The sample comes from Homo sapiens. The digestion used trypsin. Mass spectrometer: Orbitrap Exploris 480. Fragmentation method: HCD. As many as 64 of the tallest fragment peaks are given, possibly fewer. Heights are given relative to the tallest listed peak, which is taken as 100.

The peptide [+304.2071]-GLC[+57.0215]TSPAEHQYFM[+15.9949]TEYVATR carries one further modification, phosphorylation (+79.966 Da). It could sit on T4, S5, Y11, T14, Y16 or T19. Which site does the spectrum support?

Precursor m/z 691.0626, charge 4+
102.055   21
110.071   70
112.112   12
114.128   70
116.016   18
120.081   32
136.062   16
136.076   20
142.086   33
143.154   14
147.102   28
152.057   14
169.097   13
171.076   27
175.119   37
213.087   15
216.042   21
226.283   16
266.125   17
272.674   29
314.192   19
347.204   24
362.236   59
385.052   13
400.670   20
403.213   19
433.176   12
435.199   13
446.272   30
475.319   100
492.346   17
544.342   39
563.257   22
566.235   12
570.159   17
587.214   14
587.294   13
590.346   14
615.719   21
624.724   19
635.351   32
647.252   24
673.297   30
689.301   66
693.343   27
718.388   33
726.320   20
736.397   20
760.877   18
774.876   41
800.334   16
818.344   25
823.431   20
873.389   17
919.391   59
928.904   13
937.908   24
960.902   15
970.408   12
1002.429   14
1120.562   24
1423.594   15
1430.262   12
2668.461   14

Checked against y(5) at 689.301 and y(6) at 818.344: Y16 fits, no fit for T14. Modification at Y16 explains y(3) at 347.204 and y(4) at 446.272; modification at T19 does not. y(5) at 689.301, b(11) 2+ at 774.876 and y(7) at 919.391 will fit Y16 but will not fit Y11. The modification sits at Y16, so the peptide is [+304.2071]-GLC[+57.0215]TSPAEHQYFM[+15.9949]TEY[+79.9663]VATR.

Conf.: confident
Fragment assignments:
m/z 102.055: immonium E
m/z 110.071: immonium H
m/z 120.081: immonium F
m/z 136.076: immonium Y
m/z 169.097: int PA
m/z 175.119: y(1)
m/z 216.042: immonium Y(ph)
m/z 266.125: int HQ
m/z 347.204: y(3)
m/z 362.236: b(1)
m/z 400.670: y(6)-H2O 2+
m/z 435.199: int PAEH
m/z 446.272: y(4)
m/z 475.319: b(2)
m/z 563.257: int PAEHQ
m/z 635.351: b(3)
m/z 689.301: y(5)
m/z 693.343: b(10) 2+
m/z 718.388: b(4)-H2O
m/z 726.320: int PAEHQY
m/z 736.397: b(4)
m/z 774.876: b(11) 2+
m/z 800.334: y(6)-H2O
m/z 818.344: y(6)
m/z 823.431: b(5)
m/z 919.391: y(7)
m/z 960.902: y(15)-H2O 2+
m/z 1002.429: y(8)-CH4SO
m/z 1120.562: b(8)